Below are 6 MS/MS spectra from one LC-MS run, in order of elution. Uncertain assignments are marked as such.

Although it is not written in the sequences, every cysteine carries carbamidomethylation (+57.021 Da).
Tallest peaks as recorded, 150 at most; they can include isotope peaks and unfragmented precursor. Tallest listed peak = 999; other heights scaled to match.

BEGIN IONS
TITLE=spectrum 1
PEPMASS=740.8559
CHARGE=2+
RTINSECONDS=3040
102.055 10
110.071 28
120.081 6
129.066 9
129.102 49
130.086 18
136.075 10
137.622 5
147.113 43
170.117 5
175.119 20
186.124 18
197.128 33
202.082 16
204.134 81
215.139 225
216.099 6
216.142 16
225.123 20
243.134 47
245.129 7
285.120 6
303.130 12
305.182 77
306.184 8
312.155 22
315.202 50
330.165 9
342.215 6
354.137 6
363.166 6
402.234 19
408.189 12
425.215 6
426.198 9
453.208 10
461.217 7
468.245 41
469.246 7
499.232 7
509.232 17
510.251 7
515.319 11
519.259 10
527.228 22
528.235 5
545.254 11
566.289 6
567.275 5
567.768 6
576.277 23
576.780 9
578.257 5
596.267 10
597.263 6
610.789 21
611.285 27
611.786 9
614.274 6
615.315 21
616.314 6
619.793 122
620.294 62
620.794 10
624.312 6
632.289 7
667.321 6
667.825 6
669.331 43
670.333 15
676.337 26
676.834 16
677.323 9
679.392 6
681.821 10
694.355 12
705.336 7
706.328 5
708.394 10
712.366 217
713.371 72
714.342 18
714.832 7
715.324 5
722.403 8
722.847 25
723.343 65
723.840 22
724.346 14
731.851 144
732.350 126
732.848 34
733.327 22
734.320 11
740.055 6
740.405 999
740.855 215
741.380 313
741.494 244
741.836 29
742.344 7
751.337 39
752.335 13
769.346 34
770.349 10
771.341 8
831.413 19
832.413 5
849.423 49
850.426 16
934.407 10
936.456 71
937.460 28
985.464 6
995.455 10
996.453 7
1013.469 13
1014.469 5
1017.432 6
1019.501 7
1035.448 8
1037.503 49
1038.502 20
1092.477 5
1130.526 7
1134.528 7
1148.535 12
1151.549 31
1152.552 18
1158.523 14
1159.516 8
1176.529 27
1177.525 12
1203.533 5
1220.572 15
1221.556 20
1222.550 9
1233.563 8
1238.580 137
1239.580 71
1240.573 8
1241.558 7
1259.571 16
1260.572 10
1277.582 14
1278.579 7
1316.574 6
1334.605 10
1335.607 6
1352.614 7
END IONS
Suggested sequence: unknown

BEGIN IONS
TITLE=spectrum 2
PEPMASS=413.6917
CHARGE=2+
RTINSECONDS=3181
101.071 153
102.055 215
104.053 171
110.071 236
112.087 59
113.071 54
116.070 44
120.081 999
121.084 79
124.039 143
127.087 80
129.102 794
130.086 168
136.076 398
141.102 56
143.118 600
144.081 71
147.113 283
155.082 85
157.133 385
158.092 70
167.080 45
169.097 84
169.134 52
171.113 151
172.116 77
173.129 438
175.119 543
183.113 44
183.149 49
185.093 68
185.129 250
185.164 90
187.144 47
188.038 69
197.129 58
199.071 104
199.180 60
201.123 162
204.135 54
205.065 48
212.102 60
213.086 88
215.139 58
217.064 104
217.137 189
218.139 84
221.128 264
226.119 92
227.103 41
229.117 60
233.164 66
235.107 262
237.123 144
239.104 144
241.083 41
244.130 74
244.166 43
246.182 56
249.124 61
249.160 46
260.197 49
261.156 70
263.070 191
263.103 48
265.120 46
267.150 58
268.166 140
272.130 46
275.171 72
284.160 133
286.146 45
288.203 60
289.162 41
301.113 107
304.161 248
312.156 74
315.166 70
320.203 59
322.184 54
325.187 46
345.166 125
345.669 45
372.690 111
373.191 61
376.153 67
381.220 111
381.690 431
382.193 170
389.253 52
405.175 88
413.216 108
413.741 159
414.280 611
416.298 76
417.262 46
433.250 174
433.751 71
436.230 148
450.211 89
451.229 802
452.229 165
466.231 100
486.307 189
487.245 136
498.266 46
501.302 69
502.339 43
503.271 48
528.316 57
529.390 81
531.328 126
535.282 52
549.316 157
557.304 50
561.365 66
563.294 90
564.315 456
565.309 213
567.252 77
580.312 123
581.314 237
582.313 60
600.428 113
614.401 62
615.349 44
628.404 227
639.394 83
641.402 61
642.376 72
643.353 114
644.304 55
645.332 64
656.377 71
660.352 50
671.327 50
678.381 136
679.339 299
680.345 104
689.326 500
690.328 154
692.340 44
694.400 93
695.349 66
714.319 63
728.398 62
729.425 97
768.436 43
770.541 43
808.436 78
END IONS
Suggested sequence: no confident match

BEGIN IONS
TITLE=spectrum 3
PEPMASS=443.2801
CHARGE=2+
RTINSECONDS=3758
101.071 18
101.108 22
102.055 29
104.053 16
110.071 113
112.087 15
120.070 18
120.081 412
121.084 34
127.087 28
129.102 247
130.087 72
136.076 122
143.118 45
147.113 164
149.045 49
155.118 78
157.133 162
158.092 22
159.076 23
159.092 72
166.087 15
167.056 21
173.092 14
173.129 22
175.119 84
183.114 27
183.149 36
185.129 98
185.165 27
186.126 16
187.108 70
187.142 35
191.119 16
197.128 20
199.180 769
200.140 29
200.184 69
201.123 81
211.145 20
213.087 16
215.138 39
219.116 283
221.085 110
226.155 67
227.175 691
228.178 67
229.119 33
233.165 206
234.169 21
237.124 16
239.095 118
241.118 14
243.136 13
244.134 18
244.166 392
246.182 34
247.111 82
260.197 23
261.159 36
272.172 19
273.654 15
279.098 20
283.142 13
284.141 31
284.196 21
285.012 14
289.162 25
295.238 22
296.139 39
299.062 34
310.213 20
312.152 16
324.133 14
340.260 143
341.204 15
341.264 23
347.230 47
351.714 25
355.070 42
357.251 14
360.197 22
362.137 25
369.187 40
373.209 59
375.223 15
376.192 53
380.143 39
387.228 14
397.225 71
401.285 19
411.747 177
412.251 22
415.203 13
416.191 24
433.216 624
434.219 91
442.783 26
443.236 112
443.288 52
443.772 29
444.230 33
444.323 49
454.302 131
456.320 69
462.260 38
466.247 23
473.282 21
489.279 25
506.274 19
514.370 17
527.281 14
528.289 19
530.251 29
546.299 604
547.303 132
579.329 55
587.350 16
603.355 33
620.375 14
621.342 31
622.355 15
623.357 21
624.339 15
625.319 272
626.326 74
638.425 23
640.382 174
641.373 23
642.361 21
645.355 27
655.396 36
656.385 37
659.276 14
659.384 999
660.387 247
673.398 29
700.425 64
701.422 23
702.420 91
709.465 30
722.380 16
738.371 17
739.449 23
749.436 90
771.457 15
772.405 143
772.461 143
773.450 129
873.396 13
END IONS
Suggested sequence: ILLLGSGGR
Estimated confidence: very high
Peak labels: 175.12 y1, 289.16 y3, 376.19 y4, 433.22 y5, 546.30 y6, 273.65 y6++, 659.38 y7, 772.46 y8, 227.18 b2, 340.26 b3, 158.09 y1-NH3, 415.20 y5-H2O, 416.19 y5-NH3, 528.29 y6-H2O, 641.37 y7-H2O, 642.36 y7-NH3, 199.18 a2, 284.20 internal LLG, 112.09 imm(R-NH3), 200.18 a2 iso1, 228.18 b2 iso1, 341.26 b3 iso1, 434.22 y5 iso1, 547.30 y6 iso1, 660.39 y7 iso1
Looks chimeric with: M(ox)VWPIPK (2+), giving 147.11 y1, 244.17 y2, 247.11 b2, 357.25 y3, 454.30 y4, 640.38 y5, 739.45 y6

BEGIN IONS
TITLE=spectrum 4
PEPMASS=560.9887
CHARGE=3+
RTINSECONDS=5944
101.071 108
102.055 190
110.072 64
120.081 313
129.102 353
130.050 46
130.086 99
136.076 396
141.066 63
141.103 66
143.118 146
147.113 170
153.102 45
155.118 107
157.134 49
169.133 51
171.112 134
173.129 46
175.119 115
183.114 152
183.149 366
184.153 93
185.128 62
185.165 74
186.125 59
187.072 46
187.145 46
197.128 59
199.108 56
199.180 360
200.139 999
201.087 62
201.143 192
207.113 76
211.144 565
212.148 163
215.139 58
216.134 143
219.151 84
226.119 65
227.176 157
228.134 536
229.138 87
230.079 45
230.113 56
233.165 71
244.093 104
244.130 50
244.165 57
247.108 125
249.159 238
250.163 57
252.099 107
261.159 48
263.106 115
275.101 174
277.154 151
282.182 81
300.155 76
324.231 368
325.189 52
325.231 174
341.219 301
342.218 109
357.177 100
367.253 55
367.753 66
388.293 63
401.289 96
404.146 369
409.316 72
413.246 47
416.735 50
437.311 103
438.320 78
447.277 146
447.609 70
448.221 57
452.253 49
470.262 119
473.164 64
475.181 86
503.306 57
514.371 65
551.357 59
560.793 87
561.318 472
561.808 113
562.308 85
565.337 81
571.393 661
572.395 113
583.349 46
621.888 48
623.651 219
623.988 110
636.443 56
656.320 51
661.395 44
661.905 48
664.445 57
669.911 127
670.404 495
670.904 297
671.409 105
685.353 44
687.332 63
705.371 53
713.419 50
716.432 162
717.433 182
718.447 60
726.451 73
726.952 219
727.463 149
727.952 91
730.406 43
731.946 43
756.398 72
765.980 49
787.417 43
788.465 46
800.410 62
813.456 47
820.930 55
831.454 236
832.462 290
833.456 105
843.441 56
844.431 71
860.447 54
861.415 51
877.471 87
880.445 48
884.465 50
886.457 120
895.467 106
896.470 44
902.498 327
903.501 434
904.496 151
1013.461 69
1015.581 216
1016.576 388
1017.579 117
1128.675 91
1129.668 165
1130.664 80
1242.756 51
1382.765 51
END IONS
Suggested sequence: not identified

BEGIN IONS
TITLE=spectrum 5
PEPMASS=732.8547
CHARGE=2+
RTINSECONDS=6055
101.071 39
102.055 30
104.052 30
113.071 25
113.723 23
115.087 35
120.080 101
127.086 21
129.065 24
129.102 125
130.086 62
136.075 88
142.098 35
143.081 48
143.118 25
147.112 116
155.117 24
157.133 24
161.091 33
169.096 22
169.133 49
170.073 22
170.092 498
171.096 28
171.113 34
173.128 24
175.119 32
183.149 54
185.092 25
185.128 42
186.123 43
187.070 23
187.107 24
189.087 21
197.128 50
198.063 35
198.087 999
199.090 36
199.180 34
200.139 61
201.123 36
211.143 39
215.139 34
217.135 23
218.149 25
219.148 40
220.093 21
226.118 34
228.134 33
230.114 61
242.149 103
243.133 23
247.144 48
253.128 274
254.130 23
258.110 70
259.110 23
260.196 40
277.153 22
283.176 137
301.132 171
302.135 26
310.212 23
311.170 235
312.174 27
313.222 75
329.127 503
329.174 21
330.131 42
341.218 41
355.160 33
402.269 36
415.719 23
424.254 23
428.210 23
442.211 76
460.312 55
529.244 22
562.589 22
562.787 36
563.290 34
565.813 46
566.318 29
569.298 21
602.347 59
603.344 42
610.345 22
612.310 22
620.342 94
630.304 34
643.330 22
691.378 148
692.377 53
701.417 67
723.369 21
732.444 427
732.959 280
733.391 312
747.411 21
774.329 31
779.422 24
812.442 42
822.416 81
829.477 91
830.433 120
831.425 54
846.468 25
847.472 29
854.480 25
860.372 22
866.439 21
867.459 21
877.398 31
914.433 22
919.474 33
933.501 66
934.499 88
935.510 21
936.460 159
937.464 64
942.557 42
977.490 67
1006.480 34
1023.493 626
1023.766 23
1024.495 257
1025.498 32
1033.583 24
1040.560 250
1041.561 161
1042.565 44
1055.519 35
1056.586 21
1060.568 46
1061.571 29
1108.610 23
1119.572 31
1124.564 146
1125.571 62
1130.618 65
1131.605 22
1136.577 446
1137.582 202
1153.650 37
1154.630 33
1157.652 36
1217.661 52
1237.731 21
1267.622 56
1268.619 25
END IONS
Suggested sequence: no peptide assigned

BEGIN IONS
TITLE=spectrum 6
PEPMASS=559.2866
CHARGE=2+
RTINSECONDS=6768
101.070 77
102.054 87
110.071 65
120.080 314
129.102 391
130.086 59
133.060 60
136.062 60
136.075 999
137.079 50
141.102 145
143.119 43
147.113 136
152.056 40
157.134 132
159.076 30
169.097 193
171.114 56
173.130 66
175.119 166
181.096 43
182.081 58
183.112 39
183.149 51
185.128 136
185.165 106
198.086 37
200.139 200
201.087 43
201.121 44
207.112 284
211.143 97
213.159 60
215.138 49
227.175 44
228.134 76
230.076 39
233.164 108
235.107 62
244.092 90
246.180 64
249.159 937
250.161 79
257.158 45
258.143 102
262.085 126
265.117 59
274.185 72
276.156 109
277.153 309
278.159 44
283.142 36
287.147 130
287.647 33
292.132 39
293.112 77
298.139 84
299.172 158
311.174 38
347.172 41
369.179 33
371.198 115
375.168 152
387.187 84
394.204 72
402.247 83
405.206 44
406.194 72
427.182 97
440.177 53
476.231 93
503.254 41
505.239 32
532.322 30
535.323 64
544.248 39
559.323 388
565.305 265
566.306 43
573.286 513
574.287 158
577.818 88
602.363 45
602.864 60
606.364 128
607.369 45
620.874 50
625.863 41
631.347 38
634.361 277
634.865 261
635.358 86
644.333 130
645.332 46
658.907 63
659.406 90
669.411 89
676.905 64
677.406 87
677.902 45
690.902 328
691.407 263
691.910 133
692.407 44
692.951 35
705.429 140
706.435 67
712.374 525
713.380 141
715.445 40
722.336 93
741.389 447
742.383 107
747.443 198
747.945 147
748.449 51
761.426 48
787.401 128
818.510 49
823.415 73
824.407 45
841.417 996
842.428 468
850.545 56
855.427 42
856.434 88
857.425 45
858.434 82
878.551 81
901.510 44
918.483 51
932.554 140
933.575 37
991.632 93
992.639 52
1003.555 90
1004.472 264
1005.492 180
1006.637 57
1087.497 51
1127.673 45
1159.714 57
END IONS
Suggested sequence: LYEFYQVR
Estimated confidence: very high
Peak labels: 175.12 y1, 274.19 y2, 402.25 y3, 565.31 y4, 712.37 y5, 841.42 y6, 1004.47 y7, 277.15 b2, 406.19 b3, 257.16 y2-NH3, 823.42 y6-H2O, 249.16 a2, 440.18 internal YEF, 101.07 imm(Q), 102.05 imm(E), 120.08 imm(F), 136.08 imm(Y), 137.08 imm(Y) iso1, 250.16 a2 iso1, 278.16 b2 iso1, 566.31 y4 iso1, 713.38 y5 iso1, 842.43 y6 iso1
Looks chimeric with: IANLVAFLQK (2+), giving 147.11 y1, 185.13 b2, 299.17 b3, 535.32 y4, 705.43 y6, 818.51 y7, 932.55 y8

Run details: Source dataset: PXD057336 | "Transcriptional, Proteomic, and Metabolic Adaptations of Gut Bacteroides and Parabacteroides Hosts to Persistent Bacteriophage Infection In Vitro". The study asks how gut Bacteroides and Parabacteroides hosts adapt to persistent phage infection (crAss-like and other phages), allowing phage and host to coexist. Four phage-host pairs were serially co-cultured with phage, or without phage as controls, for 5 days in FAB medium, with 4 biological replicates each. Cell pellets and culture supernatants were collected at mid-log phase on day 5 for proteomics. Proteins were proteolysed with trypsin. Acquisition details: instrument Orbitrap Exploris 480, fragmentation HCD.